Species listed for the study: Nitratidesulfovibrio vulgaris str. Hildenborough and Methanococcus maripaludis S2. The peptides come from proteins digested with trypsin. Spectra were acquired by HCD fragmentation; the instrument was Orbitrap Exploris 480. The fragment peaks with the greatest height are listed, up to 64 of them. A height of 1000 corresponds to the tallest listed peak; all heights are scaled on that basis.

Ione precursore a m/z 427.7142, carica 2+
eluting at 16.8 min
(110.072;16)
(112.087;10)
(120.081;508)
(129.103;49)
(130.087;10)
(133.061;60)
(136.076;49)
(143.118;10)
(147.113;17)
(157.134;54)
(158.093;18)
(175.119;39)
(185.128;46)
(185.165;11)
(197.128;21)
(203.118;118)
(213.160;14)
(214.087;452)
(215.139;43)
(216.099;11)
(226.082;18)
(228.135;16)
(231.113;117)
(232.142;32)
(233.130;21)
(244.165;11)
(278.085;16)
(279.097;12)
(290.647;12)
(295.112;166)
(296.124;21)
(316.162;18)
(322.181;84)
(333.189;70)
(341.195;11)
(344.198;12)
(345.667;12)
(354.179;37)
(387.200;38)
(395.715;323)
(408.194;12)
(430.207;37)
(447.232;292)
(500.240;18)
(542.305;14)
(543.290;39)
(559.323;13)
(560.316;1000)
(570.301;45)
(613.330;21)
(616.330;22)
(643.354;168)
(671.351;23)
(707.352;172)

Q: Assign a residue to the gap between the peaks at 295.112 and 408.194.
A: The residue mass of leucine or isoleucine (L/I) is 113.084, which matches the gap of 113.082.

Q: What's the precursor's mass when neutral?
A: A neutral mass of 853.414 Da follows from (m/z − 1.00728) × 2.

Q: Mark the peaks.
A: {"175.119": "y1 +R", "232.142": "y2 +G", "333.189": "y3 +T", "447.232": "y4 +N", "560.316": "y5 +L", "707.352": "y6 +M(+15.99)", "354.179": "y6++", "295.112": "b2 +FM(+15.99)", "408.194": "b3 +L", "158.093": "y1-NH3", "316.162": "y3-NH3", "430.207": "y4-NH3", "542.305": "y5-H2O", "543.290": "y5-NH3", "643.354": "y6-CH4SO", "322.181": "y6-CH4SO++", "345.667": "y6-NH3++", "231.113": "b2-CH4SO", "344.198": "b3-CH4SO", "395.715": "p-CH4SO++", "216.099": "int. NT", "228.135": "int. LN", "112.087": "imm. R-NH3", "120.081": "imm. F"}

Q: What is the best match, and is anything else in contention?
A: FM(+15.99)LNTGR
Confidence in the match: 0.99
Not ruled out: -

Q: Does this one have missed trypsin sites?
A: No missed cleavages.

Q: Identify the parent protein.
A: Tungsten containing formylmethanofuran dehydrogenase, subunit D (fwdD, Q6LXU9, Methanococcus maripaludis), residues 3 to 9.

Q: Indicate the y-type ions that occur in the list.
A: y1, y2, y3, y4, y5 and y6.

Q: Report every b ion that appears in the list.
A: b2 and b3.